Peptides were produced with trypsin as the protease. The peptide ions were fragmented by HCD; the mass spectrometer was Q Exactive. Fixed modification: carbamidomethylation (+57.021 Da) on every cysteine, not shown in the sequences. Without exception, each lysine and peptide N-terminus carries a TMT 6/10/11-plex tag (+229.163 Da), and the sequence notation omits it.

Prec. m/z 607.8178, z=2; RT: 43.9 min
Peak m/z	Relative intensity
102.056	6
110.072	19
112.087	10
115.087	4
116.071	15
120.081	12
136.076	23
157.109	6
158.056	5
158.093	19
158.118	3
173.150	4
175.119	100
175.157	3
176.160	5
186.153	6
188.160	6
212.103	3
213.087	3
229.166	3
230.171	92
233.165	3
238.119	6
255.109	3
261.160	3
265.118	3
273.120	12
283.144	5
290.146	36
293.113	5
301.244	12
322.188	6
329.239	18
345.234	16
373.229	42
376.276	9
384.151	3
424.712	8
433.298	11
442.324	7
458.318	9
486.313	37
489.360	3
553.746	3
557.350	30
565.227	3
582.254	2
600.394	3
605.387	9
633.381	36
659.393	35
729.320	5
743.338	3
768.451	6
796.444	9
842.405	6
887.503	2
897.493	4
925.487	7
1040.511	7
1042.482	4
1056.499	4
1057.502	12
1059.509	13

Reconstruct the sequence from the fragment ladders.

Taking the precursor at m/z 607.8178 with its charge of 2+, we get a neutral mass of 1213.621 Da.

The y series is read from the C-terminus and starts from water plus a proton (19.018):
y1 175.119: +156.101 = R
y2 290.146: +115.027 = D
y4 582.254: +292.108 = a mass that would fit E + Y
y5 729.320: +147.066 = F
y6 842.405: +113.085 = L/I
MH+ minus the last y ion: 372.22 = E(+14.02) with the terminal +229.16

Reading the b ions from the N-terminus, with a proton (1.007) as the start:
b1 373.229: +372.222 = E(+14.02) with the terminal +229.16
b2 486.313: +113.084 = L/I
b3 633.381: +147.068 = F
b4 796.444: +163.063 = Y
b5 925.487: +129.043 = E
b6 1040.511: +115.024 = D
(MH+ - H2O) less the final b ion: 156.11 = R

This spectrum was matched to E(me)LFYEDR, which has a computed mass of 1213.618 Da. Note that the steps do not separate L from I.

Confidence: highly likely
What each peak is: 102.056 (immonium E); 112.087 (immonium R-17); 120.081 (immonium F); 136.076 (immonium Y); 157.109 (y1-18); 158.093 (y1-17); 175.119 (y1); 230.171 (intact tag); 233.165 (int LF-28); 261.160 (int LF); 265.118 (int YE-28); 273.120 (y2-17); 290.146 (y2); 293.113 (int YE); 345.234 (a1); 373.229 (b1); 458.318 (a2); 486.313 (b2); 565.227 (y4-17); 582.254 (y4); 605.387 (a3); 633.381 (b3); 729.320 (y5); 768.451 (a4); 796.444 (b4); 842.405 (y6); 897.493 (a5); 925.487 (b5); 1040.511 (b6)